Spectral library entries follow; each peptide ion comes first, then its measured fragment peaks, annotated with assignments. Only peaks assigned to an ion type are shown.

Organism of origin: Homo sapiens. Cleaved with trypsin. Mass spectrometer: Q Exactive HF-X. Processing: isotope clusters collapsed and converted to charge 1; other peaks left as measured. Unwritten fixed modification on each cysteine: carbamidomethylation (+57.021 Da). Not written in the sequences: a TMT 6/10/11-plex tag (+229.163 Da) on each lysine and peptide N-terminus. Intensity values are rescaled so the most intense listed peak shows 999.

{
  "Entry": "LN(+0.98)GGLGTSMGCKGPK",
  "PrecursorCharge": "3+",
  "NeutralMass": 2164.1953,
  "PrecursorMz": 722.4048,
  "mass": [230.17, 315.26, 343.25, 376.28, 458.28, 473.33, 530.35, 1104.66, 1235.70, 1480.80, 1707.93, 1822.96, 2165.21],
  "h": [682, 118, 160, 88, 735, 102, 127, 113, 71, 62, 522, 206, 999],
  "ann": ["tag ion", "a1", "b1", "y1", "b2", "y2", "y3", "y6", "y7", "y10", "y13", "y14", "precursor"]
}
Estimated confidence: 0.99